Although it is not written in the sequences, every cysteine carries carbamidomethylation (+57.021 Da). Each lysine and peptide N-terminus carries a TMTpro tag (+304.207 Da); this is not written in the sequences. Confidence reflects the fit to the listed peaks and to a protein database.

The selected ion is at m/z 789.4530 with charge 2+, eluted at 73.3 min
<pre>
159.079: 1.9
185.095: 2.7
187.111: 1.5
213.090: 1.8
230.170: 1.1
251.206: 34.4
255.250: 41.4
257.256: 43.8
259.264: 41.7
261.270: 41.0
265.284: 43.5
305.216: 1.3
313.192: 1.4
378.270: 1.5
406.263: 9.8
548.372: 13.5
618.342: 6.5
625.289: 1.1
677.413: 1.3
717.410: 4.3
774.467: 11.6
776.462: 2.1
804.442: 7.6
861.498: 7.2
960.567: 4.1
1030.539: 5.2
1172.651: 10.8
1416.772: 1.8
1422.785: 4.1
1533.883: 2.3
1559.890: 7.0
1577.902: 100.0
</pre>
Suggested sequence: TPDVSPEPK, probability 0.99
Chemical formula: C58[13C]14H118N12[15N]4O22 | Calculated monoisotopic mass: 1576.8958 Da | Mass error: -2.7 ppm | Cleavages seen: 6 of 8 | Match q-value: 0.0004 | Protein: 26S proteasome non-ATPase regulatory subunit 1 (LOC100760261, A0A8C2MWM2) | Residues: 311-319 | Measured neutral mass: 1576.891 Da
Fragment assignments:
<pre>
159.079: 1.9 unknown
185.095: 2.7 unknown
187.111: 1.5 unknown
213.090: 1.8 unknown
230.170: 1.1 unknown
251.206: 34.4 unknown
255.250: 41.4 unknown
257.256: 43.8 unknown
259.264: 41.7 unknown
261.270: 41.0 unknown
265.284: 43.5 unknown
305.216: 1.3 whole tag
313.192: 1.4 unknown
378.270: 1.5 a1
406.263: 9.8 b1
548.372: 13.5 y2
618.342: 6.5 b3
625.289: 1.1 unknown
677.413: 1.3 y3
717.410: 4.3 b4
774.467: 11.6 y4
776.462: 2.1 unknown
804.442: 7.6 b5
861.498: 7.2 y5
960.567: 4.1 y6
1030.539: 5.2 b7
1172.651: 10.8 y8
1416.772: 1.8 unknown
1422.785: 4.1 unknown
1533.883: 2.3 unknown
1559.890: 7.0 unknown
1577.902: 100.0 precursor
</pre>

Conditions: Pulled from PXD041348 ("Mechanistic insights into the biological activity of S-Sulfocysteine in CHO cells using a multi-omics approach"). The sample comes from Cricetulus griseus. Digestion of the proteins employed trypsin. What were the spectra measured on? timsTOF Pro.